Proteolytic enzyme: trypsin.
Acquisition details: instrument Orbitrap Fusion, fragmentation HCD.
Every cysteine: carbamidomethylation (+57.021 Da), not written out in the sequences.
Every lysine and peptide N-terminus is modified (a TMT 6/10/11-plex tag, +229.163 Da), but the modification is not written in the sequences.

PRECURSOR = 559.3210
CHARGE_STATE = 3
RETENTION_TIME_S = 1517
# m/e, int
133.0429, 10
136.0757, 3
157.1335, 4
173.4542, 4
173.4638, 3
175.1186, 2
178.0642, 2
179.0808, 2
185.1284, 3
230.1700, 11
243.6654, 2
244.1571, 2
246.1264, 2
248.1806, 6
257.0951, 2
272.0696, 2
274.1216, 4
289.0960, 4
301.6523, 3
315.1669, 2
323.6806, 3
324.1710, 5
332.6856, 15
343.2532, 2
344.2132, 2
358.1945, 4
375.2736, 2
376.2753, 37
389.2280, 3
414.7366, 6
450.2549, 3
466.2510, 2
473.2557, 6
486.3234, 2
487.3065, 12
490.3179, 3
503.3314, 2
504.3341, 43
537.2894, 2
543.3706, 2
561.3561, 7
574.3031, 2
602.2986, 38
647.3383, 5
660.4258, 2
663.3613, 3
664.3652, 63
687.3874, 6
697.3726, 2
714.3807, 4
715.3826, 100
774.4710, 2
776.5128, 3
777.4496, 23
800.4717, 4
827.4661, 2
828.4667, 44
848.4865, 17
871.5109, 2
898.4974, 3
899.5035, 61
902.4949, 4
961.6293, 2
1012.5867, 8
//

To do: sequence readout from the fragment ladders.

The precursor has m/z 559.3210 and charge 3+, which gives a neutral mass of 1674.941 Da.

y ladder, read from the C-terminal end, beginning with water plus a proton (19.018):
y1 376.2753: +357.2575 = K(+229.16)
y2 504.3341: +128.0588 = Q
y3 664.3652: +160.0311 = C(+57.02)
y4 777.4496: +113.0844 = L/I
y5 848.4865: +71.0369 = A
From the last y ion to the intact peptide (MH+): 827.46 = an open gap

The b-ion series, read from the N-terminus, with a start of 1.007 (one proton):
b1 344.2132: +343.2059 = N with the terminal +229.16
b2 473.2557: +129.0425 = E
b3 602.2986: +129.0429 = E
b4 715.3826: +113.0840 = L/I
b5 828.4667: +113.0841 = L/I
b6 899.5035: +71.0368 = A
b7 1012.5867: +113.0832 = L/I
From the final b ion to the full peptide (MH+, water subtracted): 645.35 = an open gap

It matches NEELIALCQK, which is 1674.938 Da by calculation. Caveat: nothing in these steps tells L from I.

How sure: 0.99
Annotation: b4 (715.3826), y3 (664.3652), b6 (899.5035), b5 (828.4667), y2 (504.3341), b3 (602.2986), y1 (376.2753), y4 (777.4496), y5 (848.4865), y3++ (332.6856), y2-NH3 (487.3065), cleaved tag (230.1700), C(cam) immonium (133.0429), b7 (1012.5867), a4 (687.3874), b2 (473.2557), y3-NH3 (647.3383), y3-NH3++ (324.1710), internal IA-CO (157.1335), a5 (800.4717), internal LC (274.1216), internal CQ (289.0960), y4++ (389.2280), internal IA (185.1284), a6 (871.5109), a3 (574.3031), y2-NH3++ (244.1571), internal LC-CO (246.1264), y2-H2O (486.3234), b1 (344.2132), b4-H2O (697.3726)